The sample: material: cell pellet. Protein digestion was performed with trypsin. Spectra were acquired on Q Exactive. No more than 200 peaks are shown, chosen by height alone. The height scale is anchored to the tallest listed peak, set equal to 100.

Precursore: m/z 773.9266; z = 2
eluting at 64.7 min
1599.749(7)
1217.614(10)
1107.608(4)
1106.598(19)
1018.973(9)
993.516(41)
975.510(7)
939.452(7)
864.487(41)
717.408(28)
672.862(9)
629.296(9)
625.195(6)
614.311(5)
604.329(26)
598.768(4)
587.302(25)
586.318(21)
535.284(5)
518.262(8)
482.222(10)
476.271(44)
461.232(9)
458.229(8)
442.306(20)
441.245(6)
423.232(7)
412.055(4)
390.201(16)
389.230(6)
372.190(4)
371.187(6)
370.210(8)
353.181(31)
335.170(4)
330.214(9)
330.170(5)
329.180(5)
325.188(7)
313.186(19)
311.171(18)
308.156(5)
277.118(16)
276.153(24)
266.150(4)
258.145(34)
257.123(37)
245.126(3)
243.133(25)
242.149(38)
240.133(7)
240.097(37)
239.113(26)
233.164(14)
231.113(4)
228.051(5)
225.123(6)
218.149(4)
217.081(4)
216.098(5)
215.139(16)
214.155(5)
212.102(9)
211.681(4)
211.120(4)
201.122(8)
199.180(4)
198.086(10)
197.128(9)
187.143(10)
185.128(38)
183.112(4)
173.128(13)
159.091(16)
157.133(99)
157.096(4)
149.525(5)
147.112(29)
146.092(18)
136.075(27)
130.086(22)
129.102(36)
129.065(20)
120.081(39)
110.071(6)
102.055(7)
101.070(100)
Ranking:
1. AIQQLEFIQSIEK, probability 99%
PTMs: none
Calculated monoisotopic mass: 1545.8403 Da
Share of listed intensity explained: 71%
Bond coverage: 11 of 12
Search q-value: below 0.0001
Measured neutral mass: 1545.839 Da
Explained peaks: 101.070 -> imm Q, 102.055 -> imm E, 120.081 -> imm F, 129.102 -> y1-H2O, 130.086 -> y1-NH3, 147.112 -> y1, 157.133 -> a2, 173.128 -> int SI-CO, 183.112 -> int SI-H2O, 185.128 -> b2, 198.086 -> int QS-H2O, 201.122 -> int SI, 214.155 -> int IQ-CO, 215.139 -> int LE-CO, 216.098 -> int QS, 225.123 -> int LE-H2O, 242.149 -> int IQ, 243.133 -> int LE, 257.123 -> int QQ, 258.145 -> y2-H2O, 276.153 -> y2, 277.118 -> int EF, 311.171 -> int IQS-H2O, 313.186 -> b3, 329.180 -> int IQS, 370.210 -> int IQQ, 372.190 -> int LEF-H2O, 389.230 -> y3, 390.201 -> int LEF, 423.232 -> b4-H2O, 441.245 -> b4, 476.271 -> y4, 518.262 -> int QLEF, 586.318 -> y5-H2O, 587.302 -> y5-NH3, 604.329 -> y5, 672.862 -> y11-H2O 2+, 717.408 -> y6, 864.487 -> y7, 975.510 -> y8-H2O, 993.516 -> y8, 1106.598 -> y9, 1107.608 -> y9 isotope, 1217.614 -> y10-NH3